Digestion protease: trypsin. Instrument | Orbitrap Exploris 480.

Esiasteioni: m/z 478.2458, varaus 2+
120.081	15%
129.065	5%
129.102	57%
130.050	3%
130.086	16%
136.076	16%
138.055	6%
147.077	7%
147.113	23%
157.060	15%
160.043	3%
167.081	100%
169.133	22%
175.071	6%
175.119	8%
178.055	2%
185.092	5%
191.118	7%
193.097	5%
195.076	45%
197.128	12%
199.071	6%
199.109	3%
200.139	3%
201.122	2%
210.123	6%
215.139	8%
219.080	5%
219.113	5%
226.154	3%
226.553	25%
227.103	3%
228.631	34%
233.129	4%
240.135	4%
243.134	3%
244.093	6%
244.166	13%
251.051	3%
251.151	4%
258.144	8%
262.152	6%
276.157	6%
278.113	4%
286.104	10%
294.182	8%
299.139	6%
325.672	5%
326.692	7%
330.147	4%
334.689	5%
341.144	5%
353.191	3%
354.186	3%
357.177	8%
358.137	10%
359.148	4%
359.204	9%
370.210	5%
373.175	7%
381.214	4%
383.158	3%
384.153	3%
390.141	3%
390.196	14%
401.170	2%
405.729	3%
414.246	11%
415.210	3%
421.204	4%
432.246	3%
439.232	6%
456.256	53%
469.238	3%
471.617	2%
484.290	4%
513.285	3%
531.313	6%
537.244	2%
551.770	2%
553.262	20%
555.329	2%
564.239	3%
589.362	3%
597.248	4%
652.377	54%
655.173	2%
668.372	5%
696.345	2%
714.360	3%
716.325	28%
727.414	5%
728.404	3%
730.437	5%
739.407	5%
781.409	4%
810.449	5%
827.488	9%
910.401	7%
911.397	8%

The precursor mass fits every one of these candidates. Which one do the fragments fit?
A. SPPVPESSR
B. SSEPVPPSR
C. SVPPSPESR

B, i.e. SSEPVPPSR. Ion types: b and y; matched: 4 for A, 10 for B and 3 for C.

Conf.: 0.99
Ions assigned: 652.377 is y(6); 456.256 is y(4); 228.631 is y(4)^2; 157.060 is b(2)-H2O; 286.104 is b(3)-H2O; 359.204 is y(3); 175.119 is y(1); 294.182 is internal-PVP; 373.175 is a(4); 326.692 is y(6)^2; 147.077 is a(2); 262.152 is y(2); 175.071 is b(2); 439.232 is y(4)-NH3; 381.214 is internal-VPPS; 383.158 is b(4)-H2O; 469.238 is p-H2O^2; 401.170 is b(4); 555.329 is y(5)